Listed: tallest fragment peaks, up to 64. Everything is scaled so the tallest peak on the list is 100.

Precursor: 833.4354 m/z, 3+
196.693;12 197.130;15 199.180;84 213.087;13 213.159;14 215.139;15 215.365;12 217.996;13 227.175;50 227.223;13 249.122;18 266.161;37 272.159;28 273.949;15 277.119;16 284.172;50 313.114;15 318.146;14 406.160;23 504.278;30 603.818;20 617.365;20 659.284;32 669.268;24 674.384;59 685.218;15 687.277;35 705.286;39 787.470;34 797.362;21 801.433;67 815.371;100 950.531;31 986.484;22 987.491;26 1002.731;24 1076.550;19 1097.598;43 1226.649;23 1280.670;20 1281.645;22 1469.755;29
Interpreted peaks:
| m/z | ion |
|---|---|
| 504.278 | y4 |
| 617.365 | y5 |
| 674.384 | y6 |
| 787.470 | y7 |
| 950.531 | y8 |
| 1097.598 | y9 |
| 1226.649 | y10 |
| 1469.755 | y12 |
| 227.175 | b2 |
| 199.180 | a2 |
| 272.159 | int(GIT) |
Proposed peptide: LLIEEGM[+15.9949]NIDKEFYLGITLDR
How sure: 0.90
PTMs: oxidation on M7
Elemental formula: C112H180N26O36S
Taxon: Chlorobaculum tepidum
Neutral mass: 2497.284 Da
Stretches of unproven order: I3-I9, D10-K11, T18-R21

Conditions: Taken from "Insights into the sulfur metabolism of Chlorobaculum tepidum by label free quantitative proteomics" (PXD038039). This one is from Chlorobaculum tepidum TLS. Recorded for this sample: material: whole cell lysate; time: 40 hours post incubation. Digestion protease: trypsin. The data were collected using HCD fragmentation.